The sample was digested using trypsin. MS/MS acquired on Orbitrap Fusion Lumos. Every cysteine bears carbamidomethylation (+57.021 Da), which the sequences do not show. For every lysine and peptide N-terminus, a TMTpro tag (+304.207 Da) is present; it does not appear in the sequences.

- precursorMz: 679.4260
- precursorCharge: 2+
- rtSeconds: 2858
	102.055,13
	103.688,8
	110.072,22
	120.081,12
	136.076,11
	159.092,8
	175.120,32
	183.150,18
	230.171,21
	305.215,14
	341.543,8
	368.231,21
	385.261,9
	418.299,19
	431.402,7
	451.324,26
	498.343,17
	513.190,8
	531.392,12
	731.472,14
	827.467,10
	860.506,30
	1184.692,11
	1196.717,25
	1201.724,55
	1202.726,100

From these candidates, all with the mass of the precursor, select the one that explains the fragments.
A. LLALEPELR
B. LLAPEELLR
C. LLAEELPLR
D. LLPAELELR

C fits best. Match counts for b and y ions: 4 for A, 4 for B, 8 for C and 4 for D.

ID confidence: very high
Explained peaks: y1 = 175.12, b5 = 860.51, y3-NH3 = 368.23, b1 = 418.30, y4 = 498.34, tag ion = 305.22, b4 = 731.47, imm(E) = 102.06, b2 = 531.39, y7 = 827.47, y3 = 385.26